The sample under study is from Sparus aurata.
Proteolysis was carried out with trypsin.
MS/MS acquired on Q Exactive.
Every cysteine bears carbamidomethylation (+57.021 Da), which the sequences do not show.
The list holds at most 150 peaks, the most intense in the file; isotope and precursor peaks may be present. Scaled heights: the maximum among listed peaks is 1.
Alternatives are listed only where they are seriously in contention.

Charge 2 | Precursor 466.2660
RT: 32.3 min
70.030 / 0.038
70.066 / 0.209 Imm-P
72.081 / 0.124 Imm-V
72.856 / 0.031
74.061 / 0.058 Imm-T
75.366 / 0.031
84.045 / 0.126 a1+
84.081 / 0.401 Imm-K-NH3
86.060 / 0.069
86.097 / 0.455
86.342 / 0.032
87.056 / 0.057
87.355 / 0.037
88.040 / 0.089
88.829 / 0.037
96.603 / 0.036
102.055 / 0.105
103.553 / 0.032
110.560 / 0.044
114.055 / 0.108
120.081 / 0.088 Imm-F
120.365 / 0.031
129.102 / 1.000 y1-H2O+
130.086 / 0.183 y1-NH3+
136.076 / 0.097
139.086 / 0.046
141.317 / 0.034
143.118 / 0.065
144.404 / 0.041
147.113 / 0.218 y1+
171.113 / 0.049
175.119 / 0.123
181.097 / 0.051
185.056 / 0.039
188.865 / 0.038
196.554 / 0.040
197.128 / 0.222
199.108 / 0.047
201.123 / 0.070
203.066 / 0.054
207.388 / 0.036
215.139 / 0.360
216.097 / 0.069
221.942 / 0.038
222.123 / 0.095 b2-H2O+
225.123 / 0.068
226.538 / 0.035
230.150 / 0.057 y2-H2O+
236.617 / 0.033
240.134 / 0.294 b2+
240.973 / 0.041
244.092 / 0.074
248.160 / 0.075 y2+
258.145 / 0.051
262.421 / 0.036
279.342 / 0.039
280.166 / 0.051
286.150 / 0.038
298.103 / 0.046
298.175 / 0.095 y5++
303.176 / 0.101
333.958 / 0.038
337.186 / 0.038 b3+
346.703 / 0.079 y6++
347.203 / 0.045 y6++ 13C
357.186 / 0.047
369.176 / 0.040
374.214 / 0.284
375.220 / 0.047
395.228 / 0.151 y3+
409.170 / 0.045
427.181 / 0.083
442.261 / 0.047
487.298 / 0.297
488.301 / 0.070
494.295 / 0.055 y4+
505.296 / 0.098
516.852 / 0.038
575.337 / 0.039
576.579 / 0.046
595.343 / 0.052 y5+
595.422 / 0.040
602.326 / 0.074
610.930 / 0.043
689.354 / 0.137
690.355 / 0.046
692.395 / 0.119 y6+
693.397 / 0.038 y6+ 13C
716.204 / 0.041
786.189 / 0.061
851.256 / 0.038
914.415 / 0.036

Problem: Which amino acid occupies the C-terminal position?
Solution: That is lysine (K).

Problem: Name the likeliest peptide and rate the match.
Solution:
- [Gln->pyro-Glu]-QKPTVFTK: almost certain, 99%

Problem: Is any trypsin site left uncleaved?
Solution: No site was missed.

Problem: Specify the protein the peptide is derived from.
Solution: Elastase 2 like (LOC115584357, A0A671X6W7), residues 246 to 253.

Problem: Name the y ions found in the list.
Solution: y1, y2, y3, y4, y5 and y6.

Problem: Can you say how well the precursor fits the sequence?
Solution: Using the theoretical m/z of 466.2660, one obtains an error of 0.0 ppm.